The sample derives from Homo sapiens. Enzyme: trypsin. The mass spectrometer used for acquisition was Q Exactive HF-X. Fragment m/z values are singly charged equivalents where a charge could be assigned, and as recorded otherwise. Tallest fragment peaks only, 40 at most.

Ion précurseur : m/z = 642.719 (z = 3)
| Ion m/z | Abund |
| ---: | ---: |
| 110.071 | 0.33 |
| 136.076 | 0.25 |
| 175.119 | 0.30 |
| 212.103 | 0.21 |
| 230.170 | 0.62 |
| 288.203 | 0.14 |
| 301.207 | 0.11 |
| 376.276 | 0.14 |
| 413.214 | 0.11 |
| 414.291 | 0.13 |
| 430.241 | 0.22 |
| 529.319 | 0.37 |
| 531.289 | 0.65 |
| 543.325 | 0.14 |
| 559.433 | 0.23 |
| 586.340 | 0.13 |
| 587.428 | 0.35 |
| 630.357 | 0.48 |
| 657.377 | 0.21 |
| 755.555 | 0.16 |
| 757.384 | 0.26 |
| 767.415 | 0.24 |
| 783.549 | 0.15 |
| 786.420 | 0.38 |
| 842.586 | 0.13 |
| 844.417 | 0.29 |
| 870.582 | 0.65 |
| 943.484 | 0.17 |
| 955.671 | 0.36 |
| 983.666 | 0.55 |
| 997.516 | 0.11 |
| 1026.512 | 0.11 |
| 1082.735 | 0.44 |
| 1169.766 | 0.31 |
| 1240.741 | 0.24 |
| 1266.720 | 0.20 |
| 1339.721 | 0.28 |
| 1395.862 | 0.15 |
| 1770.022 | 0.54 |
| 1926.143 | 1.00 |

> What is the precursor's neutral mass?
Result 1925.135 Da; calc: (m/z − 1.00728) × 3.

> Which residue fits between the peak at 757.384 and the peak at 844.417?
The step is 87.033; serine (S) has residue mass 87.032 and matches it.

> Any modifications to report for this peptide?
Yes, the peptide carries a TMT 6/10/11-plex tag on the N-terminus and a TMT 6/10/11-plex tag on K1.

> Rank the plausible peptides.
(tmt)-K(tmt)PVSIVSPEPGTTR
Assignment confidence: near certain, 99%

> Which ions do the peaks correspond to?
175.119: y1 | 230.170: tag ion | 531.289: y5 | 559.433: a1 | 587.428: b1 | 755.555: a3 | 757.384: y7 | 783.549: b3 | 842.586: a4 | 844.417: y8 | 870.582: b4 | 943.484: y9 | 955.671: a5 | 983.666: b5 | 1082.735: b6 | 1169.766: b7 | 1339.721: y13 | 1395.862: b9 | 1926.143: precursor